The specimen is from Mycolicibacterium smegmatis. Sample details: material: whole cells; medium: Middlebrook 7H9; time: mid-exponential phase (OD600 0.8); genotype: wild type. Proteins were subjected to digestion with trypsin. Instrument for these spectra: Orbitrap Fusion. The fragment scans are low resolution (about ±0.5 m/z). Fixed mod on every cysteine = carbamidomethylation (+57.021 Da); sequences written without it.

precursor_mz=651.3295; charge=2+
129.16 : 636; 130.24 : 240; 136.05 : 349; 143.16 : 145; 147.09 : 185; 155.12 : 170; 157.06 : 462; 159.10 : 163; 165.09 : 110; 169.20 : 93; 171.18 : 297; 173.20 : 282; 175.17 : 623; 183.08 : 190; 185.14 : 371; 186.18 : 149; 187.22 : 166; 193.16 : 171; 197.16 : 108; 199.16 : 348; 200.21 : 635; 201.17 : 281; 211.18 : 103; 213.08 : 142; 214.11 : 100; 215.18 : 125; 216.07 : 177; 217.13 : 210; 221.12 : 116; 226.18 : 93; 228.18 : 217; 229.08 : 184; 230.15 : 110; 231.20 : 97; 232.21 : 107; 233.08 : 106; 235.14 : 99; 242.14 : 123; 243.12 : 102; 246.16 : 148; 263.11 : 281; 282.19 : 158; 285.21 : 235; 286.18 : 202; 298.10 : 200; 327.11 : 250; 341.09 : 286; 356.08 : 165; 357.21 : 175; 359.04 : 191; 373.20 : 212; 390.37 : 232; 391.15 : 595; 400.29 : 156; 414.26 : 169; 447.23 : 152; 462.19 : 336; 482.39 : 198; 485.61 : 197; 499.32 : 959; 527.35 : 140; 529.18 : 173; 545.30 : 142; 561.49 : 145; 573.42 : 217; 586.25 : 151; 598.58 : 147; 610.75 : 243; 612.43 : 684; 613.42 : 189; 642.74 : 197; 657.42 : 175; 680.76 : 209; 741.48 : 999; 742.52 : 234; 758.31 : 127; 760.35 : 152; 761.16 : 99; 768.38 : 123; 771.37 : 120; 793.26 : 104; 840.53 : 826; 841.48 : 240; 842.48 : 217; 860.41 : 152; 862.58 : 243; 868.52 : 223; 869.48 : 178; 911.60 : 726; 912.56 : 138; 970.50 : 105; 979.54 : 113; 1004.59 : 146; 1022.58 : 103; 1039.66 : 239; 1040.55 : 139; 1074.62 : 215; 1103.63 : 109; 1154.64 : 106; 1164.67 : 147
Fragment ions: 175.17 -> y1 | 499.32 -> y4 | 612.43 -> y5 | 741.48 -> y6 | 840.53 -> y7 | 911.60 -> y8 | 1039.66 -> y9 | 1154.64 -> y10 | 263.11 -> b2 | 391.15 -> b3 | 462.19 -> b4 | 157.06 -> y1-H2O | 285.21 -> y2-H2O | 1022.58 -> y9-NH3 | 373.20 -> b3-H2O | 235.14 -> a2 | 613.42 -> y5 isotope | 742.52 -> y6 isotope | 841.48 -> y7 isotope | 912.56 -> y8 isotope | 1040.55 -> y9 isotope
Possible peptides:
#1 M[Oxidation]DQAVELPVQR (0.99)
PTMs: oxidation on M1; Precursor mass error: -0.1 ppm; Backbone bonds with an ion: 8 of 10; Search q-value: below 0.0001; Source protein: Thiamine-phosphate synthase (thiE, A0QQK7); Location: 1-11; Species: Mycolicibacterium smegmatis; Observed mass: 1300.644 Da